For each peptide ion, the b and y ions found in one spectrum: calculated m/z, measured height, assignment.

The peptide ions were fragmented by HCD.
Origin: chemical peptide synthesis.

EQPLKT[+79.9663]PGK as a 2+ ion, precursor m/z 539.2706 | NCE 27
147.113  2 = y(1)+
258.108  41 = b(2)+
301.187  24 = y(3)+
410.720  55 = y(7)++
468.245  1 = b(4)+
474.749  1 = y(8)++
482.201  3 = y(4)+
610.296  9 = y(5)+
820.433  100 = y(7)+

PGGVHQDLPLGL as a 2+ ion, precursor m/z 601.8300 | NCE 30
132.102  19 = y(1)+
155.081  2 = b(2)+
189.123  44 = y(2)+
212.103  2 = b(3)+
288.648  1 = b(6)++
302.207  7 = y(3)+
311.171  4 = b(4)+
346.162  25 = b(7)++
399.260  63 = y(4)+
402.704  66 = b(8)++
448.230  15 = b(5)+
451.230  80 = b(9)++
507.772  9 = b(10)++
512.344  4 = y(5)+
536.283  10 = b(11)++
576.289  8 = b(6)+
691.316  26 = b(7)+
804.400  100 = b(8)+
892.489  2 = y(8)+
901.453  4 = b(9)+
1014.537  17 = b(10)+
1071.558  10 = b(11)+

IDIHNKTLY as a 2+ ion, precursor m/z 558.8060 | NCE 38
182.081  100 = y(1)+
229.118  74 = b(2)+
240.134  2 = b(4)++
295.165  32 = y(2)+
342.202  3 = b(3)+
361.203  2 = b(6)++
388.208  72 = y(6)++
411.727  21 = b(7)++
444.751  16 = y(7)++
468.269  4 = b(8)++
479.261  40 = b(4)+
502.264  9 = y(8)++
524.308  24 = y(4)+
593.304  35 = b(5)+
638.351  29 = y(5)+
721.399  20 = b(6)+
775.410  38 = y(6)+
822.447  37 = b(7)+
888.494  4 = y(7)+
935.531  3 = b(8)+
1003.521  6 = y(8)+

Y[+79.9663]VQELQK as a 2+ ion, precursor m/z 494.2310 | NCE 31
147.113  35 = y(1)+
275.171  22 = y(2)+
343.105  22 = b(2)+
372.716  3 = y(6)++
388.255  28 = y(3)+
471.164  16 = b(3)+
517.298  55 = y(4)+
600.207  15 = b(4)+
645.357  100 = y(5)+
713.291  3 = b(5)+
744.425  17 = y(6)+

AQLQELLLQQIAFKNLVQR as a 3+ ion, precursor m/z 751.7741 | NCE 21
200.103  100 = b(2)+
313.187  33 = b(3)+
379.238  2 = y(6)++
402.246  2 = y(3)+
441.246  11 = b(4)+
452.772  4 = y(7)++
488.290  7 = y(8)++
544.832  3 = y(9)++
570.288  10 = b(5)+
608.862  5 = y(10)++
629.373  2 = y(5)+
672.891  16 = y(11)++
683.372  8 = b(6)+
729.433  33 = y(12)++
785.975  32 = y(13)++
796.456  6 = b(7)+
842.517  30 = y(14)++
907.038  44 = y(15)++
909.540  3 = b(8)+
971.068  57 = y(16)++
975.573  1 = y(8)+
1027.610  92 = y(17)++

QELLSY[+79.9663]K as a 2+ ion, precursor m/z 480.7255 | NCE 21
147.113  3 = y(1)+
258.108  14 = b(2)+
295.633  1 = y(4)++
352.175  17 = y(5)++
371.193  6 = b(3)+
390.142  9 = y(2)+
477.174  100 = y(3)+
484.277  2 = b(4)+
590.259  47 = y(4)+
703.343  33 = y(5)+
832.385  3 = y(6)+

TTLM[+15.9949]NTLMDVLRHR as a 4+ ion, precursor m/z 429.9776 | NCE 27
175.119  8 = y(1)+
203.103  7 = b(2)+
312.178  3 = y(2)+
316.187  1 = b(3)+
340.719  17 = y(5)++
398.233  19 = y(6)++
463.222  4 = b(4)+
463.753  100 = y(7)++
520.295  59 = y(8)++
570.819  4 = y(9)++
577.265  3 = b(5)+
627.840  7 = y(10)++
678.313  4 = b(6)+
701.358  1 = y(11)++

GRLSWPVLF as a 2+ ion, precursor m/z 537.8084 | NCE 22
166.086  25 = y(1)+
279.170  50 = y(2)+
349.193  24 = b(6)++
398.727  22 = b(7)++
455.269  44 = b(8)++
475.292  10 = y(4)+
600.325  17 = b(5)+
796.446  100 = b(7)+
909.531  34 = b(8)+